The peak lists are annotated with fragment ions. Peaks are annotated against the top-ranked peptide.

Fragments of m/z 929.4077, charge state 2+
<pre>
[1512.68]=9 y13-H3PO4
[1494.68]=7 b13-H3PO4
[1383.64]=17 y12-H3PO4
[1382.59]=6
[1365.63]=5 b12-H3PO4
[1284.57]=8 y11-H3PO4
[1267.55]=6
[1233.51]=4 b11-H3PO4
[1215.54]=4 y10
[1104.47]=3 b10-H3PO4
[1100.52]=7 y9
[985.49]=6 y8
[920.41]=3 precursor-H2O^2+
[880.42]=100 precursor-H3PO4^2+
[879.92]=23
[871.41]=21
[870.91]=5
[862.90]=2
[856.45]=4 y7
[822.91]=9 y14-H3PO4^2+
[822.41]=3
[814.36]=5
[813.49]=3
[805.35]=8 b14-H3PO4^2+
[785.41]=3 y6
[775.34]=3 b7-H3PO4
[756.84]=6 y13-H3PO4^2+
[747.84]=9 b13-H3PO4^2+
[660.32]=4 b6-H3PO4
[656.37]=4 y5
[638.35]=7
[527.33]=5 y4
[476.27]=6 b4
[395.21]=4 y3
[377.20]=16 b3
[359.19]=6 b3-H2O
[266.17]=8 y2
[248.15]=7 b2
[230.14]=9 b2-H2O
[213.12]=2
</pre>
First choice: DK(+4)EVS(ph)DDEAEEK(+4)EDK(+4)
Posterior probability: 0.99
PTMs: a SILAC label on K2, phosphorylation on S5, a SILAC label on K12 and a SILAC label on K15
Formula: C70H101[2H]12N18O38P
Error: +2.9 ppm
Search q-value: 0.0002
Source protein: Heat shock protein HSP 90-alpha (HSP90AA1, P07900)
Observed mass: 1856.801 Da
Stretches of unproven order: D1-K2, D14-K15

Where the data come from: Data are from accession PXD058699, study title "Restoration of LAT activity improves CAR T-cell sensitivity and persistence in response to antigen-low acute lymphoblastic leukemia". Taxon: Homo sapiens. Sample details: strain: Jurkat (CD22BBz CAR clone) co-incubated with NALM6; material: cells; time: 15 min co-incubation; extract: phosphopeptides (TiO2 and Fe-NTA enrichment); fraction: high pH fraction 11. The proteins underwent trypsin digestion. Data were collected with HCD fragmentation on Q Exactive HF-X.